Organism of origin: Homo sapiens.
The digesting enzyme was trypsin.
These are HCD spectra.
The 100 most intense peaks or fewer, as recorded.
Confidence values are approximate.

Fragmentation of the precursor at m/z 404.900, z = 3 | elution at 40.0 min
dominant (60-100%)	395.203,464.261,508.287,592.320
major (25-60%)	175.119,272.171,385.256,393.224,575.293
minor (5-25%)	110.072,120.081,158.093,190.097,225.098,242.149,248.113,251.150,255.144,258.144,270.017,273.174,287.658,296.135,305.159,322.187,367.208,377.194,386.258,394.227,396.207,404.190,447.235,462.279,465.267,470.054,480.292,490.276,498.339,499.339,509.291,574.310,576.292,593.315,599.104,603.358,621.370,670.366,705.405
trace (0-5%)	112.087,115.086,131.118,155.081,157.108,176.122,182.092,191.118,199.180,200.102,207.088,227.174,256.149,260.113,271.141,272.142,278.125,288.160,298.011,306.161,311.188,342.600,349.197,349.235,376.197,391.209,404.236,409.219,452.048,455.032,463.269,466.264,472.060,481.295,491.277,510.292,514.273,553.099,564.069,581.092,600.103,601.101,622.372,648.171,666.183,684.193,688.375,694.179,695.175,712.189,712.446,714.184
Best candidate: HSAVILQAAFR (very strong, 99%)
Mods: none | Molecular formula: C55H89N17O14 | Explained intensity: 72% | Source protein: Abnormal spindle-like microcephaly-associated protein (ASPM, Q8IZT6) | Species: Homo sapiens
What each peak is:
508.287: b5
464.261: y4
395.203: b4
592.320: y5
175.119: y1
575.293: y5-NH3
393.224: y3
225.098: b2
480.292: a5
120.081: imm(F)
621.370: b6
296.135: b3
509.291: b5 iso1
322.187: y2
367.208: a4
110.072: imm(H)
465.267: y4 iso1
705.405: y6
305.159: y2-NH3
490.276: b5-H2O
396.207: b4 iso1
158.093: y1-NH3
576.292: y5-NH3 iso1
377.194: b4-H2O
242.149: internal LQ
394.227: y3 iso1
603.358: b6-H2O
258.144: internal SAV
447.235: y4-NH3
311.188: b6^2+
491.277: b5-H2O iso1
278.125: b3-H2O
688.375: y6-NH3
622.372: b6 iso1
376.197: y3-NH3
481.295: a5 iso1
199.180: internal IL-CO
306.161: y2-NH3 iso1
207.088: b2-H2O
271.141: internal QAA
510.292: b5 iso2
200.102: internal QA
112.087: imm(R-NH3)
176.122: y1 iso1
157.108: y1-H2O
227.174: internal IL